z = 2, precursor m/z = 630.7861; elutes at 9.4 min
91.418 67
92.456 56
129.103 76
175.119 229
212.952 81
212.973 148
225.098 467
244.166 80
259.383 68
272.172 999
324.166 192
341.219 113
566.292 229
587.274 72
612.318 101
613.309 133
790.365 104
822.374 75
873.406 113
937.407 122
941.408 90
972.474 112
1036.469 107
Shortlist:
1. SHVM[Oxidation]DEATAQR	confident, 99%
Mods: oxidation on M4
Calculated mass: 1259.5564 Da
Precursor error: +0.9 ppm
Explained intensity: 40%
Backbone bonds with an ion: 5 of 10
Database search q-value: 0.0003
Order taken from the database: D5-Q10
Fragment annotation:
- 175.119: y1
- 225.098: b2
- 324.166: b3
- 587.274: y10²⁺
- 790.365: y7
- 873.406: y8-CH4SO
- 937.407: y8
- 972.474: y9-CH4SO
- 1036.469: y9

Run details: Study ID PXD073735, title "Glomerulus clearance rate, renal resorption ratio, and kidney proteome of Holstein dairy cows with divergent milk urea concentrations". Sample source (organism): Bos taurus. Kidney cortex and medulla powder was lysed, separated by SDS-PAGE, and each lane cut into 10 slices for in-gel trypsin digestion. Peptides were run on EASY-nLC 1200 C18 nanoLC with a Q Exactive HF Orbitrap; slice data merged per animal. Conditions of this sample: strain: German Holstein; material: kidney cortex and medulla; medium: total mixed ration, 15% crude protein. Proteins were subjected to digestion with trypsin. Spectra were acquired on Q Exactive HF.